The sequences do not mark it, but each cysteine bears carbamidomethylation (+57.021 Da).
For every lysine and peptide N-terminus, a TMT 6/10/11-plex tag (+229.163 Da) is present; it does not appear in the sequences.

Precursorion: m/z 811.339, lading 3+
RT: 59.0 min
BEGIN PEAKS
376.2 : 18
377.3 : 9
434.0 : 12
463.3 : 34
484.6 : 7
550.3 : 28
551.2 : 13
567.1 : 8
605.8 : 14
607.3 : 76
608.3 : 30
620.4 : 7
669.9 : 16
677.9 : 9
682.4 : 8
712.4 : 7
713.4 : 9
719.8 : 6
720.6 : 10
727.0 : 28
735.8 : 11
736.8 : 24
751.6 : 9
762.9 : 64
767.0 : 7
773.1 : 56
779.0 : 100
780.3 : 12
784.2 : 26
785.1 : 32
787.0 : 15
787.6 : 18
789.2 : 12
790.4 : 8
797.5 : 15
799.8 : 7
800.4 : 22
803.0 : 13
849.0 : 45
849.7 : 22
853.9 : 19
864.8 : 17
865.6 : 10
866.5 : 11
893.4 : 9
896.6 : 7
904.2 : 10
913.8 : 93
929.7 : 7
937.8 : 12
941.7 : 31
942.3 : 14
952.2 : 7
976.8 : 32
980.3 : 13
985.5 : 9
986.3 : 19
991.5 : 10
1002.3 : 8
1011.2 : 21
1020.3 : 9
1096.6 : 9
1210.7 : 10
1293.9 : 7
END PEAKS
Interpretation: HSLDS[+79.9663]DEEDDDEEGSSK
Certainty: moderate
Alternative assignments: HS[+79.9663]LDSDEEDDDEEGSSK (very weak)
Localization is not certain.
Interpreted peaks for the leading candidate: y(1) +K 376.2, y(2) +S 463.3, y(3) +S 550.3, y(4) +G 607.3, y(9) 1210.7, y(9)^2+ 605.8, b(3) +HSL 567.1, b(4) +D 682.4, b(10)^2+ 727.0, b(11)^2+ +D 784.2, b(12)^2+ +E 849.0, b(13)^2+ +E 913.8, b(14)^2+ +G 941.7, b(15)^2+ +S 985.5, b(6)-98^2+ 434.0, b(9)-98^2+ 620.4, b(10)-98^2+ 677.9, b(12)-98^2+ 799.8, y(7) or b(16)-98^2+ 980.3, p-98^3+ 779.0, y(3) isotope 551.2, y(4) isotope 608.3

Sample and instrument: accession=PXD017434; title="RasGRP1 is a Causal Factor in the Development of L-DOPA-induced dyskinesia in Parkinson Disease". The sample is from Mus musculus. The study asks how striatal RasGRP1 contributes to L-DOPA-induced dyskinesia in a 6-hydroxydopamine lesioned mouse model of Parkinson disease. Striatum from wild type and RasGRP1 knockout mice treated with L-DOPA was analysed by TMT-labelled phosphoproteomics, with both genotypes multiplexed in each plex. Recorded for this sample: material: striatum; treatment: L-DOPA; extract: phosphopeptide enrichment (Fe-NTA). For digestion, trypsin was used. Spectra were acquired by CID fragmentation; the instrument was Orbitrap Fusion. Fragment m/z values are accurate only to about 0.5.